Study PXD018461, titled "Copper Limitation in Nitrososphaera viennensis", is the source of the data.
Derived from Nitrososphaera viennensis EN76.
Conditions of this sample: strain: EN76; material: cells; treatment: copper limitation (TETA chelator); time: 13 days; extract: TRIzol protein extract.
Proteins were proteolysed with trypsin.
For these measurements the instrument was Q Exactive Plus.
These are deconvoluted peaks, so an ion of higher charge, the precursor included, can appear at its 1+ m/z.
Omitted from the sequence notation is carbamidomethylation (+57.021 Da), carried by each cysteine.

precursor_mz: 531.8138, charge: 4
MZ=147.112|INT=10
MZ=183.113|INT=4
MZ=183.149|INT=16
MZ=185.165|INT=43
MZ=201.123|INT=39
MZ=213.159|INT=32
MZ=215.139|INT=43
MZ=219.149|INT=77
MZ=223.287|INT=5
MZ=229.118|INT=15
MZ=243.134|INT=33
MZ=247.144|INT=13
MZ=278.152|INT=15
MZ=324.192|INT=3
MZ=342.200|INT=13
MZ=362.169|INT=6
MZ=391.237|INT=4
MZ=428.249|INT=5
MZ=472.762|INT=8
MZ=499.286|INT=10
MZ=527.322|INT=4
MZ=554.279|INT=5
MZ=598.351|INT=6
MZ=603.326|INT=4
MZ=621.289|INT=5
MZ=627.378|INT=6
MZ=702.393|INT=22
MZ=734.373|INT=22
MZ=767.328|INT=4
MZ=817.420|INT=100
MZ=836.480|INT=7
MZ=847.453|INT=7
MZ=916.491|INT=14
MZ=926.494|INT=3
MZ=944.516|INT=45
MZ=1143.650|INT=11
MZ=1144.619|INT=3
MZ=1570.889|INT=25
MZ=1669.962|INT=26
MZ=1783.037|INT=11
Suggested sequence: IEVLVADKLAKPIIDDIMK (99%)
Backbone bonds with an ion: 12 of 18
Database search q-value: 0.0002
From protein: Nitrogen regulatory protein P-II (NVIE_014570, A0A060HJJ5)
Position in protein: 63-81
Taxon: Nitrososphaera viennensis
Residues whose order the peaks leave open: I1-E2, A6-L9, A10-K11
Annotation:
MZ=147.112|INT=10 (y1)
MZ=183.113|INT=4 (unassigned)
MZ=183.149|INT=16 (unassigned)
MZ=185.165|INT=43 (unassigned)
MZ=201.123|INT=39 (unassigned)
MZ=213.159|INT=32 (unassigned)
MZ=215.139|INT=43 (a2)
MZ=219.149|INT=77 (unassigned)
MZ=223.287|INT=5 (unassigned)
MZ=229.118|INT=15 (unassigned)
MZ=243.134|INT=33 (b2)
MZ=247.144|INT=13 (unassigned)
MZ=278.152|INT=15 (y2)
MZ=324.192|INT=3 (b3-H2O)
MZ=342.200|INT=13 (b3)
MZ=362.169|INT=6 (unassigned)
MZ=391.237|INT=4 (y3)
MZ=428.249|INT=5 (internal ADKL)
MZ=472.762|INT=8 (y8 2+)
MZ=499.286|INT=10 (unassigned)
MZ=527.322|INT=4 (unassigned)
MZ=554.279|INT=5 (internal PIIDD)
MZ=598.351|INT=6 (unassigned)
MZ=603.326|INT=4 (unassigned)
MZ=621.289|INT=5 (y5)
MZ=627.378|INT=6 (unassigned)
MZ=702.393|INT=22 (unassigned)
MZ=734.373|INT=22 (y6)
MZ=767.328|INT=4 (unassigned)
MZ=817.420|INT=100 (unassigned)
MZ=836.480|INT=7 (unassigned)
MZ=847.453|INT=7 (y7)
MZ=916.491|INT=14 (unassigned)
MZ=926.494|INT=3 (y8-H2O)
MZ=944.516|INT=45 (y8)
MZ=1143.650|INT=11 (y10)
MZ=1144.619|INT=3 (unassigned)
MZ=1570.889|INT=25 (y14)
MZ=1669.962|INT=26 (y15)
MZ=1783.037|INT=11 (y16)